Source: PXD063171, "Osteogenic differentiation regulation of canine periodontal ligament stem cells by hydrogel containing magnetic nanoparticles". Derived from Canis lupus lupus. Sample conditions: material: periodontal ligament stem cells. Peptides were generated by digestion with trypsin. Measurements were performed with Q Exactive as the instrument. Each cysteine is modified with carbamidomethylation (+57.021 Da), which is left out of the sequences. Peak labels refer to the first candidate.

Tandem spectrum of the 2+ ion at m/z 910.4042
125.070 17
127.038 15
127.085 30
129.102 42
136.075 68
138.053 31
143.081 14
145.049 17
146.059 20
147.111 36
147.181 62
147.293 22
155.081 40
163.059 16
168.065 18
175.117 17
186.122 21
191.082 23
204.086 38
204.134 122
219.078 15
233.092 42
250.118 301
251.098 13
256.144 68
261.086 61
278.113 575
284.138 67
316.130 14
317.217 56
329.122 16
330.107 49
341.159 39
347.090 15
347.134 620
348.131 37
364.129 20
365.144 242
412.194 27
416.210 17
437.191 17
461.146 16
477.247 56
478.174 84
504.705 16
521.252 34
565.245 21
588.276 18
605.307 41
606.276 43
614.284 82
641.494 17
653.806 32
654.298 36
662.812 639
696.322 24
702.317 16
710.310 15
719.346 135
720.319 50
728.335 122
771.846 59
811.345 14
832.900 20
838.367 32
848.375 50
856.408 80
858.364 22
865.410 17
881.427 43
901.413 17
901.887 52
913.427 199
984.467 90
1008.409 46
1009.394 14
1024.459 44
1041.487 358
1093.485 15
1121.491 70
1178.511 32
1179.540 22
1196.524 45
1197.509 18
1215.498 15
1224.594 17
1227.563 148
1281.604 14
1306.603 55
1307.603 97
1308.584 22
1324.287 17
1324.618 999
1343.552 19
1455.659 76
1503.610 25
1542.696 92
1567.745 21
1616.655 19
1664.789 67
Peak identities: 147.111 y1, 204.134 y2, 317.217 y3, 477.247 y4, 605.307 y5, 719.346 y6, 856.408 y7, 913.427 y8, 984.467 y9, 1041.487 y10, 521.252 y10 2+, 1227.563 y11, 614.284 y11 2+, 1324.618 y12, 662.812 y12 2+, 1455.659 y13, 728.335 y13 2+, 1542.696 y14, 771.846 y14 2+, 278.113 b2, 365.144 b3, 1215.498 b11, 1343.552 b12, 1616.655 b14, 129.102 y1-H2O, 186.122 y2-H2O, 588.276 y5-NH3, 702.317 y6-NH3, 1024.459 y10-NH3, 1307.603 y12-NH3, 654.298 y12-NH3 2+, 261.086 b2-NH3, 347.134 b3-H2O, 478.174 b4-H2O, 250.118 a2, 901.887 precursor-NH3 2+, 219.078 internal SM, 256.144 internal PW-CO, 284.138 internal PW, 316.130 internal SMP, 341.159 internal PWG, 412.194 internal PWGA, 437.191 internal GHNQ, 606.276 internal PWGAGH, 136.075 Imm-Y
Possible sequences: {"NYSMPWGAGHNQCLGK": "99%"}
Modifications: only the fixed ones; Molecular formula: C78H114N24O23S2; Monoisotopic mass: 1818.7930 Da; Intensity explained: 80%; Protein match: Prostacyclin synthase (PTGIS, A0A8I3PJM8); Position in protein: 429-444; Species: Canis lupus; Precursor neutral mass: 1818.794 Da; Order not fixed by the main ion series: N1-Y2